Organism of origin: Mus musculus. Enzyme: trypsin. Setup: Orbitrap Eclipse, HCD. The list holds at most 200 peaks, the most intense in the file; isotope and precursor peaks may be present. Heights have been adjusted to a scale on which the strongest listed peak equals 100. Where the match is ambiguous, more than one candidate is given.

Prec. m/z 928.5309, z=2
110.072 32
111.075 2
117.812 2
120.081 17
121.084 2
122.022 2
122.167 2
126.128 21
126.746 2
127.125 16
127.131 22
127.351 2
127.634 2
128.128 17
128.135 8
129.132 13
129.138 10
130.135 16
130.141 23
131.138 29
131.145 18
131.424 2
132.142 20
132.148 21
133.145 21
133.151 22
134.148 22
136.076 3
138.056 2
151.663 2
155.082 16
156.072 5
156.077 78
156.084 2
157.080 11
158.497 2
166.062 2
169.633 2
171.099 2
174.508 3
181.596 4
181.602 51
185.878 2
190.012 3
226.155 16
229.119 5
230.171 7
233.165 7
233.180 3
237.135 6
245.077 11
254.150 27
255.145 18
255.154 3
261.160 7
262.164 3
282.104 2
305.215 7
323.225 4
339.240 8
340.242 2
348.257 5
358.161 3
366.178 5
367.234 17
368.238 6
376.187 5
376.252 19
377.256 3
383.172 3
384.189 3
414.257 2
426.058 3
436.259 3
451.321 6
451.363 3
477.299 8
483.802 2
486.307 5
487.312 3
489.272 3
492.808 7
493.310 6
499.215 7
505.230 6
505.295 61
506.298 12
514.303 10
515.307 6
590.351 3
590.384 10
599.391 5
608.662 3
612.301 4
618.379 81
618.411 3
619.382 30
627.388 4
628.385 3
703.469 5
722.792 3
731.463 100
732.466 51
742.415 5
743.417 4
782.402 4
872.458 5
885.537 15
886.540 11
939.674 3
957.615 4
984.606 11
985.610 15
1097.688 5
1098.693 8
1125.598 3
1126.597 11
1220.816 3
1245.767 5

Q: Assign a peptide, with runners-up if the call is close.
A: (tmtpro)-AEIIPGVLFIDEVH
Confidence: 99%

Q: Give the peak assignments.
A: imm(H) (110.072); imm(H) M+1 (111.075); imm(F) (120.081); imm(F) M+1 (121.084); reporter (126.128); reporter (127.125); reporter (127.131); reporter (128.128); reporter (128.135); reporter (129.132); reporter (129.138); reporter (130.135); reporter (130.141); reporter (131.138); reporter (131.145); reporter (132.142); reporter (132.148); reporter (133.145); reporter (133.151); reporter (134.148); int(PG) (155.082); y1 (156.077); int(PG) M+1 (156.084); y1 M+1 (157.080); int(ID) (229.119); int(LF-CO) (233.165); y2-H2O (237.135); int(DE) (245.077); int(PGV) (254.150); y2 (255.145); int(PGV) M+1 (255.154); int(LF) (261.160); int(LF) M+1 (262.164); cleaved tag (305.215); a1 (348.257); int(IDE) (358.161); y3-H2O (366.178); int(IPGV) (367.234); int(IPGV) M+1 (368.238); int(FID) (376.187); b1 (376.252); b1 M+1 (377.256); y3 (384.189); a2 (477.299); int(LFID) (489.272); y4 (499.215); int(FIDE) (505.230); b2 (505.295); b2 M+1 (506.298); int(PGVLF) (514.303); int(PGVLF) M+1 (515.307); a3 (590.384); y5 (612.301); b3 (618.379); b3 M+1 (619.382); int(PGVLFI) (627.388); a4 (703.469); b4 (731.463); b4 M+1 (732.466); y7 (872.458); b6 (885.537); b6 M+1 (886.540); b7 (984.606); b8 (1097.688); y10 (1125.598)

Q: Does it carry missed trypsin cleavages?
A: Count: 0.

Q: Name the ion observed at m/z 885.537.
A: The peak at m/z 885.537 belongs to b6, i.e. the first 6 residues (AEIIPG), charge 1+.

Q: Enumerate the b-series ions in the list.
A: b1, b2, b3, b4, b6, b7 and b8.

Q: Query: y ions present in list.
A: y1, y2, y3, y4, y5, y7 and y10.